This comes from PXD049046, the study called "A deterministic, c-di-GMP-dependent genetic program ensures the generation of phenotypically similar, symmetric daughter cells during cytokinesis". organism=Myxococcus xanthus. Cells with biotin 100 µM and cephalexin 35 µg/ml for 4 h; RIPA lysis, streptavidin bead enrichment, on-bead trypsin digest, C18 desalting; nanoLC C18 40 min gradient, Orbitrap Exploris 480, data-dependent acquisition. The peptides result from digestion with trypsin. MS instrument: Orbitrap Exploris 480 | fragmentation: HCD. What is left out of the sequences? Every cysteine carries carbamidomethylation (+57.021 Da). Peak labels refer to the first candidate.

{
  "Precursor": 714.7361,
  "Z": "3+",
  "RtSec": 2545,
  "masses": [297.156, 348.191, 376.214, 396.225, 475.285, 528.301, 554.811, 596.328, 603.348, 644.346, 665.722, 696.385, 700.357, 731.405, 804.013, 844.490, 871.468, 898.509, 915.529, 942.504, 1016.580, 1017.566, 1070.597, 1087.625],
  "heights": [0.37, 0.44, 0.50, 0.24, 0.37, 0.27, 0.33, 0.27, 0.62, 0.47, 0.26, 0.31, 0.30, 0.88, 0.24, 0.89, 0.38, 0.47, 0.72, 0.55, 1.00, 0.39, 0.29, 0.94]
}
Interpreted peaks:
m/z 297.156: internal PAQ
m/z 348.191: b3
m/z 376.214: y3
m/z 396.225: internal PAQV
m/z 475.285: y4
m/z 603.348: y5
m/z 644.346: b6
m/z 731.405: y6
m/z 844.490: y7
m/z 871.468: b8
m/z 898.509: y8-NH3
m/z 915.529: y8
m/z 942.504: b9
m/z 1016.580: y9
m/z 1070.597: y10-NH3
m/z 1087.625: y10
Match: VFTPAQVQALATALQQVTQK
Confidence in the match: 99%
Modified residues: none
Chemical formula: C96H160N26O29
Monoisotopic mass: 2141.1845 Da
Error: +0.9 ppm
Cleavages seen: 12 of 19
Protein: DUF1877 family protein (HNV28_26870, A0A7Y4N8Z1)
Protein's organism: Myxococcus xanthus
Residues whose order the peaks leave open: V1-T3, P4-Q6, V7-Q8, T18-K20